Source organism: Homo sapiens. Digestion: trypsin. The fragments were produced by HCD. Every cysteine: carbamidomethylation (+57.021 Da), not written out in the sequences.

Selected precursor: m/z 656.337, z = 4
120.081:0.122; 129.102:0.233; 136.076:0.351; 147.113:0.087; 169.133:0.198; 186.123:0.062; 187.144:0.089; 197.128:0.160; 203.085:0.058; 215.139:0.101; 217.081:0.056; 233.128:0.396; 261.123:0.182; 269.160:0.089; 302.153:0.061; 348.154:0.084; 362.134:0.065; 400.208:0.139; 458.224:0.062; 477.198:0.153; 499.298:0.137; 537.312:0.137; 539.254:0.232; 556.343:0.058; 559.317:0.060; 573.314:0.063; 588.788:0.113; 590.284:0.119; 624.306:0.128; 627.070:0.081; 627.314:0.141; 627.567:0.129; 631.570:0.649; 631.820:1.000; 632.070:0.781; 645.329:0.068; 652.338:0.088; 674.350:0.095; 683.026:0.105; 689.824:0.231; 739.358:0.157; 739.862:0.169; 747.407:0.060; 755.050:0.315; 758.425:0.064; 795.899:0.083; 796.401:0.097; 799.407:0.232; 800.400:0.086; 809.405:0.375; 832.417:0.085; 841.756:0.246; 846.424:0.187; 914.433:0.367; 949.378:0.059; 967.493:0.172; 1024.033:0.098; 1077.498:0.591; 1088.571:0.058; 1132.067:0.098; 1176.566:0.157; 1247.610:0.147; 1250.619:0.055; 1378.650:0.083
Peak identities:
  147.113 y1 +K
  537.312 y4 +RFS
  269.160 y4++
  652.338 y5 +D
  799.407 y6 +F
  400.208 y6++
  914.433 y7 +D
  1077.498 y8 +Y
  539.254 y8++
  1176.566 y9 +V
  588.788 y9++
  1247.610 y10 +A
  624.306 y10++
  1378.650 y11 +M
  689.824 y11++
  739.358 y12++ +V
  795.899 y13++ +L
  846.424 y14++ +T
  967.493 y17++ +GGK
  645.329 y17+++
  1024.033 y18++ +L
  683.026 y18+++
  1132.067 y20++ +SE
  755.050 y20+++
  809.405 y21+++ +Y
  841.756 y22+++ +P
  631.570 y22++++
  197.128 b2 +VP
  573.314 b11++
  129.102 y1-H2O
  169.133 a2
  186.123 internal-GK
  187.144 internal-TL-CO
  203.085 internal-MA
  215.139 internal-TL
  217.081 internal-SE
  233.128 internal-PY-CO
  261.123 internal-PY
  302.153 internal-VMA
  348.154 internal-PYS
  477.198 internal-PYSE
  590.284 internal-PYSEL
  120.081 immonium F
  136.076 immonium Y
  631.820 y22++++ 13C
  632.070 y22++++ 13C2
  739.862 y12++ 13C
  796.401 y13++ 13C
Match: VPYSELGGKTLVMAVYDFDRFSK, probability 99%
Modifications: none | Molecular formula: C121H184N28O35S | Bond coverage: 17 of 22 | Observed mass: 2621.319 Da | Order not fixed by the main ion series: S4-E5, G7-K9, R20-S22